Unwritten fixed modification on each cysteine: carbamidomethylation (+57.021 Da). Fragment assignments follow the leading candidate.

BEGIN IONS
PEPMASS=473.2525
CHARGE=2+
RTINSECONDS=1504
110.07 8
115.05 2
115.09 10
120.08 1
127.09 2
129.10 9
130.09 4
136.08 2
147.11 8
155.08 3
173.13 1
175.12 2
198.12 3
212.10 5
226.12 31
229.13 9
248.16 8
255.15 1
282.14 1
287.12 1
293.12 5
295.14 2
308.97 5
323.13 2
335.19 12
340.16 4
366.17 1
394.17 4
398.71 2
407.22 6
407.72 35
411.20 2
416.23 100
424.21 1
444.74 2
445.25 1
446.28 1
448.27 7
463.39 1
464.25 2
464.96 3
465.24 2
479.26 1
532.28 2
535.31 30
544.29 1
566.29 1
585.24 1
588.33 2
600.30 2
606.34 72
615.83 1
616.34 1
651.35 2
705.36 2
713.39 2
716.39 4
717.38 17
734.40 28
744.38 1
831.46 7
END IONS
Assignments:
- 147.11: y1
- 248.16: y2
- 335.19: y3
- 448.27: y4
- 535.31: y5
- 606.34: y6
- 734.40: y7
- 831.46: y8
- 416.23: y8²⁺
- 444.74: y9²⁺
- 115.05: b2
- 212.10: b3
- 340.16: b4
- 411.20: b5
- 129.10: y1-H2O
- 130.09: y1-NH3
- 588.33: y6-H2O
- 716.39: y7-H2O
- 717.38: y7-NH3
- 407.22: y8-H2O²⁺
- 407.72: y8-NH3²⁺
- 323.13: b4-NH3
- 394.17: b5-NH3
- 464.25: p-H2O²⁺
- 127.09: internal GP-CO
- 155.08: internal GP
- 198.12: internal PQ-CO
- 226.12: internal PQ
Best candidate: GGPQASLSTK
Confidence: 99%
Calculated monoisotopic mass: 944.4927 Da
Mass error: -2.4 ppm
Matched intensity: 84%
Bonds covered: 9 of 9
Protein match: Peroxisomal 2,4-dienoyl-CoA reductase [(3E)-enoyl-CoA-producing] (DECR2, Q9NUI1)
Observed mass: 944.490 Da
Residues whose order the peaks leave open: none

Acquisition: The biological material was derived from Homo sapiens. Dissociation method: HCD.